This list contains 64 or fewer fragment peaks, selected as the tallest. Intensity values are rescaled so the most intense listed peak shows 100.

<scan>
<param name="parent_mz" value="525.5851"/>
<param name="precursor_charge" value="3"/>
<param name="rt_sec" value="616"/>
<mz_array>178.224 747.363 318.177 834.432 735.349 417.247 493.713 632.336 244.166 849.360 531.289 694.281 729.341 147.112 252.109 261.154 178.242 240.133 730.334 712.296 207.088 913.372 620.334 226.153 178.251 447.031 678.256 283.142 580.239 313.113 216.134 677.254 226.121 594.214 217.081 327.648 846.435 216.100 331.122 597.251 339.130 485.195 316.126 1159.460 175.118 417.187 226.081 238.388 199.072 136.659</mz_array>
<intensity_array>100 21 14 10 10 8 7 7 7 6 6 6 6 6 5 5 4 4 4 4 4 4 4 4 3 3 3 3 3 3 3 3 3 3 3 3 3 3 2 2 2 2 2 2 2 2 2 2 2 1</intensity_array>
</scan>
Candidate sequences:
* EKNENGGVDTNVGNK: firm, 99%
Molecular formula: C62H103N21O27
Calculated monoisotopic mass: 1573.7332 Da
Precursor neutral mass: 1573.733 Da
Order not shown by the fragments: E1-G7
Ions assigned:
147.112	y1+
261.154	y2+
318.177	y3+
417.247	y4+
531.289	y5+
632.336	y6+
747.363	y7+
846.435	y8+
730.334	y7-NH3+
240.133	b2-H2O+
327.648	b6-H2O++
712.296	b7-NH3+
313.113	internal DTN-H2O
331.122	internal DTN

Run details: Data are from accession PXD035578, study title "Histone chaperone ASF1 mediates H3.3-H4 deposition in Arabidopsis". This sample is of Arabidopsis thaliana origin. Proteins were cut into peptides with trypsin. The fragmentation method was HCD.